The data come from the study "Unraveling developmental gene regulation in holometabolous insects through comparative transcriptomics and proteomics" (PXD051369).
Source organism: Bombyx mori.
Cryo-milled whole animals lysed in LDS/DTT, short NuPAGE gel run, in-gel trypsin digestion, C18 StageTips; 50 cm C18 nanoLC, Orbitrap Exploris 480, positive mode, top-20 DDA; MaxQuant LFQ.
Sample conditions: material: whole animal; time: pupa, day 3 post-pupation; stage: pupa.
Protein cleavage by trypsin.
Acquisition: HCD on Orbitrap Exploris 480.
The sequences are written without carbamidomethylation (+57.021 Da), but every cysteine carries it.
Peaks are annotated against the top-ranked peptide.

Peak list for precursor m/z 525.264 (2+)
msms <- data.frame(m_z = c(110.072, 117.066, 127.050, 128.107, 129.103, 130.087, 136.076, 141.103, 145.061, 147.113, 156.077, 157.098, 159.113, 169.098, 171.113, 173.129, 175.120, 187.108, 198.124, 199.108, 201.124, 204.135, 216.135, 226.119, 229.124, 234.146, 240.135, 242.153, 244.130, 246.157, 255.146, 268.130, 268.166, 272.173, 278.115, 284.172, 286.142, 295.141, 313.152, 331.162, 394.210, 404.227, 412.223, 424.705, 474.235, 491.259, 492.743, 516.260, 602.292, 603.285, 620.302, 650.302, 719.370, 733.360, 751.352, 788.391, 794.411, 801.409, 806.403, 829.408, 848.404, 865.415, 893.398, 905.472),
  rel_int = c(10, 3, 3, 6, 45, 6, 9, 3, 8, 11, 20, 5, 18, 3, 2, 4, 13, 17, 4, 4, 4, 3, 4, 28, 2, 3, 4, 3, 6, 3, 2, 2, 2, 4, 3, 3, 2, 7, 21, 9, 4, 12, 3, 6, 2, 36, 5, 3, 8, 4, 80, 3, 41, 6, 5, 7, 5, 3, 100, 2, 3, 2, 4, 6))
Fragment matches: y8 806.403 | y6 620.302 | y7 719.370 | y5 491.259 | b3-18 226.119 | b4-18 313.152 | internal SV-28 159.113 | internal SV 187.108 | y1 175.120 | y4 404.227 | b4 331.162 | y6-18 602.292 | b2 145.061 | y8-18 788.391 | y9 905.472 | b3 244.130 | a3 216.135 | precursor-18^2 516.260 | a2 117.066 | b5-18 412.223 | internal SV-18 169.098 | y2 246.157 | b2-18 127.050 | y5-17 474.235
Peptide matches:
  GSVSVESGTAR, firm, 99%
PTMs: none | Chemical formula: C41H72N14O18 | Theoretical neutral mass: 1048.5149 Da | Intensity explained: 66% | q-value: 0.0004 | Organism: Bombyx mori | Neutral mass: 1048.513 Da | Order not shown by the fragments: G1-S2, G8-T9